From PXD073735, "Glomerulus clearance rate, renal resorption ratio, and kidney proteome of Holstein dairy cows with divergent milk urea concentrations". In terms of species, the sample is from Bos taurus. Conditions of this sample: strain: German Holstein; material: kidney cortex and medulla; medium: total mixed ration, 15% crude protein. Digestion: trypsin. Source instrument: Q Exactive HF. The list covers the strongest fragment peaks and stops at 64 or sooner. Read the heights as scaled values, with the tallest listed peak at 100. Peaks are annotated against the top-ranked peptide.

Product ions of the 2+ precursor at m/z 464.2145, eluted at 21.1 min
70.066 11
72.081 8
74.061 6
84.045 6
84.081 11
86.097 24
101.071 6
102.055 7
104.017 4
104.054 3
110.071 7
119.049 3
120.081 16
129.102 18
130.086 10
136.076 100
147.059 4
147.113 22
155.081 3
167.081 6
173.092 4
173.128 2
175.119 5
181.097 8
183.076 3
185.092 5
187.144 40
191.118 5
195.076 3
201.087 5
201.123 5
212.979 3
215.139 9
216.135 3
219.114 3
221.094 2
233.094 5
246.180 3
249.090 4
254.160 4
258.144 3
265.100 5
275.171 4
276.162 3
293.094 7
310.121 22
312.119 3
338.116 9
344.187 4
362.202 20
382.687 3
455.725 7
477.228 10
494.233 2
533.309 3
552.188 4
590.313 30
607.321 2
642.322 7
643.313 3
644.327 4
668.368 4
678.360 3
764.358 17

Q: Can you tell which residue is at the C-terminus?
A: K = lysine.

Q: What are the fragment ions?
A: y1 +K 147.113, y3 +GA 275.171, y4 +S 362.202, y5 +D 477.228, y6 +L 590.313, y7 +C[+71.0371] 764.358, y7++ 382.687, b2 +YC[+71.0371] 338.116, y1-H2O 129.102, y1-NH3 130.086, y2-NH3 201.123, y3-NH3 258.144, y4-NH3++ 173.092, a2 310.121, Imm-K-NH3 84.081, Imm-L/I 86.097, Imm-Y 136.076

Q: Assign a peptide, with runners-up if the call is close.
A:
- YC[+71.0371]LDSGAK: 0.99